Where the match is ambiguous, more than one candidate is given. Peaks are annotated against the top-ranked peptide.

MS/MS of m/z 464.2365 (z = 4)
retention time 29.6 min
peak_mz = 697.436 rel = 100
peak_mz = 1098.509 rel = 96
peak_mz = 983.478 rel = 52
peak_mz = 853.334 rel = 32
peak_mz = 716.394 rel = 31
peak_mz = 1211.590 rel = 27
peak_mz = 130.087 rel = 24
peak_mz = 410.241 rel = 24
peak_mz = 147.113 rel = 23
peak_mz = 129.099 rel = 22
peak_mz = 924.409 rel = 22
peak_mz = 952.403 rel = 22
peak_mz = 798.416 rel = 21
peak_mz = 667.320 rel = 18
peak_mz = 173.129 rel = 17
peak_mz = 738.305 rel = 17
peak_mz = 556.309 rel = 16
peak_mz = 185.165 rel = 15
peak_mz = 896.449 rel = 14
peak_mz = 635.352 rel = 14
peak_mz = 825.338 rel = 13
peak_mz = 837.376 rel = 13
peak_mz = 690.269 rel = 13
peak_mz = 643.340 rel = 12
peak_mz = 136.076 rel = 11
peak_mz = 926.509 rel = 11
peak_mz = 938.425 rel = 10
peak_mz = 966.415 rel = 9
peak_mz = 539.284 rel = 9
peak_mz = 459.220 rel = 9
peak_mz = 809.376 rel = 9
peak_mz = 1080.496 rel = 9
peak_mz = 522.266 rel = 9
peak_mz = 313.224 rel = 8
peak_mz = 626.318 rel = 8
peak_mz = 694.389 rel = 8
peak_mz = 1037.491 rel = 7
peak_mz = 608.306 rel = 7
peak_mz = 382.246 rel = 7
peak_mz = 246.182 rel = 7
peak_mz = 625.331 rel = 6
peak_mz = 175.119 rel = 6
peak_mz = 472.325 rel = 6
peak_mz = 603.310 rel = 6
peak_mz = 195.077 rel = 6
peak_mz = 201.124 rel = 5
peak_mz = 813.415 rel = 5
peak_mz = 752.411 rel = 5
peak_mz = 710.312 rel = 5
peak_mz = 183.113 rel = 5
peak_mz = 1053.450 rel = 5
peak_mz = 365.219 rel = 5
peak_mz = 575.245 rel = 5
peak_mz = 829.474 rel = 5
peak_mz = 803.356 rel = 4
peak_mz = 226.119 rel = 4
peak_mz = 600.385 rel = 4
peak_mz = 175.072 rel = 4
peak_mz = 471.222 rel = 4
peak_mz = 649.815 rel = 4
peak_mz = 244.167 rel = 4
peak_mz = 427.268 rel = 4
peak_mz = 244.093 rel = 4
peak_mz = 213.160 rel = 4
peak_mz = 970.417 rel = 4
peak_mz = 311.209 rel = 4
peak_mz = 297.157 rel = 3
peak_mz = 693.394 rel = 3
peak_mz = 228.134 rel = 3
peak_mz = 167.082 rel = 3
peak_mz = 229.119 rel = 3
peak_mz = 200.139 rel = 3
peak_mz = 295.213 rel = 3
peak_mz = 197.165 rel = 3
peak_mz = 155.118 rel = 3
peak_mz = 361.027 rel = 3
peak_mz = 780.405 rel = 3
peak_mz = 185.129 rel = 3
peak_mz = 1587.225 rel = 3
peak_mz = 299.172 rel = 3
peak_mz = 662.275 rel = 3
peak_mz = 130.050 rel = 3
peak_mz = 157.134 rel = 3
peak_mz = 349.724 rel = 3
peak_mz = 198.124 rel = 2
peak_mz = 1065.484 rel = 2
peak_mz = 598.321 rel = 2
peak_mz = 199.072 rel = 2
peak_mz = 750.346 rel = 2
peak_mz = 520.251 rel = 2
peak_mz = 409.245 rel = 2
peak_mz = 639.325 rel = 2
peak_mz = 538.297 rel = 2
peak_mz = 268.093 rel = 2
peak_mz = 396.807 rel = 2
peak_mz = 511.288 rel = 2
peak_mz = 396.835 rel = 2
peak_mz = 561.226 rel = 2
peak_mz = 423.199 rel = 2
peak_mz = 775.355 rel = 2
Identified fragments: 147.113 y1 | 246.182 y2 | 409.245 y3 | 694.389 y5 | 896.449 y7 | 983.478 y8 | 1098.509 y9 | 1211.590 y10 | 649.815 y11^2+ | 200.139 b2 | 313.224 b3 | 427.268 b4 | 556.309 b5 | 643.340 b6 | 130.087 y1-NH3 | 1080.496 y9-H2O | 183.113 b2-NH3 | 295.213 b3-H2O | 410.241 b4-NH3 | 539.284 b5-NH3 | 625.331 b6-H2O | 626.318 b6-NH3 | 299.172 int. ALN | 136.076 Imm-Y
Rank 1: KALNESLDSSDREYVK
Assignment confidence: 0.99
Also possible: none found
Chemical formula: C78H128N22O30 | Calculated monoisotopic mass: 1852.9167 Da | Explained intensity: 38% | Cleavages seen: 12 of 15 | Observed mass: 1852.917 Da | Order taken from the database: K1-A2, S10-D11, R12-E13

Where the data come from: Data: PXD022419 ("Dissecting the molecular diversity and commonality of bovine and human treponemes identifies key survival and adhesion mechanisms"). Experimental condition: organism: Treponema phagedenis; material: cell pellet. The peptides come from proteins digested with trypsin. The measurements were made on Q Exactive.